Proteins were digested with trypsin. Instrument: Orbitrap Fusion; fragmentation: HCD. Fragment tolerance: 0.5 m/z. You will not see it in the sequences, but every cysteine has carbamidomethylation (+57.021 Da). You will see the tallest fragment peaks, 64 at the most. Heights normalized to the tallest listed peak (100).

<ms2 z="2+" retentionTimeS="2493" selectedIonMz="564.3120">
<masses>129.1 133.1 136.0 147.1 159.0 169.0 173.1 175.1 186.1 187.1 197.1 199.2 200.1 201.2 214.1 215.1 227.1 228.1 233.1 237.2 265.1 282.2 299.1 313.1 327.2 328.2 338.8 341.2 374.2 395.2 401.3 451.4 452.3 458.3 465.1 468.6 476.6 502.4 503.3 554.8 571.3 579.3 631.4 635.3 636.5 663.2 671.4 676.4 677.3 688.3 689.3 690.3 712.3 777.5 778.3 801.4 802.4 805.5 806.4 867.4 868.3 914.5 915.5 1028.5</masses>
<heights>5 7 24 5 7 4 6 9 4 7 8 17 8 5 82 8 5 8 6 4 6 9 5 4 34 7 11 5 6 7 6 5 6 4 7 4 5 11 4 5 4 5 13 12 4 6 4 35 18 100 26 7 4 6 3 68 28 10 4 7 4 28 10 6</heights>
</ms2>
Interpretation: VNILGEQAQR (high)
Modifications: none; Calculated mass: 1126.6095 Da; Precursor error: -0.0 ppm; Matched intensity: 57%; Backbone bonds with an ion: 8 of 9; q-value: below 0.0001
Explained peaks: y1+ (175.1), a2+ (186.1), b2-NH3+ (197.1), b2+ (214.1), a3+ (299.1), b3+ (327.2), y3+ (374.2), y7++ (401.3), y4+ (502.4), y4+ M+1 (503.3), y5+ (631.4), y6-NH3+ (671.4), y6+ (688.3), y6+ M+1 (689.3), y7+ (801.4), y7+ M+1 (802.4), y8+ (914.5), y8+ M+1 (915.5), y9+ (1028.5)